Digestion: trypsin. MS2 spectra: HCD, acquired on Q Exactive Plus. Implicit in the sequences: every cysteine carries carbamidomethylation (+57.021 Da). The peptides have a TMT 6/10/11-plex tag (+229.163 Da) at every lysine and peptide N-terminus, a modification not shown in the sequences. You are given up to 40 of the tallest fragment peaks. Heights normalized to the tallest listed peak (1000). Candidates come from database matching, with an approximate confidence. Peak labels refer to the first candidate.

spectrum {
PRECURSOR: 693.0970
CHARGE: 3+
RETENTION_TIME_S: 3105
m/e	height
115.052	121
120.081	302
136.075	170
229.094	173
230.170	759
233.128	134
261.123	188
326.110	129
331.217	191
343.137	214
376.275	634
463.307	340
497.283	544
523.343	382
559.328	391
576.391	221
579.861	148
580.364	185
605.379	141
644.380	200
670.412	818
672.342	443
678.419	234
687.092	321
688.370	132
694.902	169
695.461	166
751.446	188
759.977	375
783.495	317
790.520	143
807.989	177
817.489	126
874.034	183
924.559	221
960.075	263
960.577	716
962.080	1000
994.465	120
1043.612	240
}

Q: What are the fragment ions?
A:
230.170 → cleaved tag
331.217 → b1
376.275 → y1
463.307 → y2
559.328 → b3
576.391 → y3
579.861 → b6++
580.364 → b6++ iso1
644.380 → b7++
687.092 → precursor-H2O+++
688.370 → b4
694.902 → b8++
695.461 → y8++
751.446 → b9++
759.977 → y9++
790.520 → y5
807.989 → b10++
817.489 → y10++
874.034 → y11++

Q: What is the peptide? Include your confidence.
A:
  TIDEIKETLLSK [0.99]

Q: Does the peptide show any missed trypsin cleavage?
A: 1, located after K6.

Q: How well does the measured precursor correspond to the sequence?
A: m/z (calc) = 693.0956; error = +2.0 ppm.